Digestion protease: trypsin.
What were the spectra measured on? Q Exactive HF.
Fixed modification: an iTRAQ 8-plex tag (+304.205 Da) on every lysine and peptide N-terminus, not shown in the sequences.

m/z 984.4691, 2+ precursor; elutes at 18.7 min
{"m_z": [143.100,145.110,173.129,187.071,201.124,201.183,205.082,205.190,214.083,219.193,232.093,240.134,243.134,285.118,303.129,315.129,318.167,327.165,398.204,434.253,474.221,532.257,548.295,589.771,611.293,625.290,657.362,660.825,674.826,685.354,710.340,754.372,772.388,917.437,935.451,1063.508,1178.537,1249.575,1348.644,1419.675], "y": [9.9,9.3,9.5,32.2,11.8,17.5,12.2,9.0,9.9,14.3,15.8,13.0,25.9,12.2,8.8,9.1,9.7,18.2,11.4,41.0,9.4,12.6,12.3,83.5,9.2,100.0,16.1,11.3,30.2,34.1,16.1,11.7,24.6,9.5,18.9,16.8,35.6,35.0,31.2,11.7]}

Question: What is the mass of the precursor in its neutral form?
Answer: The m/z less the proton mass (1.00728), all multiplied by 2, is 1966.924 Da.

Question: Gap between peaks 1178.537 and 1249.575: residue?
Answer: Gap: 71.038 | Match: alanine (A) | Residue mass: 71.037

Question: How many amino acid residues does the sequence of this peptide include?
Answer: 17 amino acid residues.

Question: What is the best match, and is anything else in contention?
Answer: EGGHSYQDAVASGSLEG (confidence 99%)

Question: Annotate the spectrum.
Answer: 173.13 [SL-CO internal]; 187.07 [y2-H2O]; 201.12 [SL internal]; 205.08 [y2]; 214.08 [SGS-H2O internal]; 232.09 [SGS internal]; 243.13 [LE internal]; 303.13 [ASGS internal]; 315.13 [QDA internal]; 318.17 [y3]; 434.25 [b1]; 548.30 [b3]; 589.77 [b8 2+]; 625.29 [b9 2+]; 657.36 [a4]; 674.83 [b10 2+]; 685.35 [b4]; 710.34 [b11 2+]; 754.37 [b5-H2O]; 772.39 [b5]; 917.44 [b6-H2O]; 935.45 [b6]; 1063.51 [b7]; 1178.54 [b8]; 1249.58 [b9]; 1348.64 [b10]; 1419.68 [b11]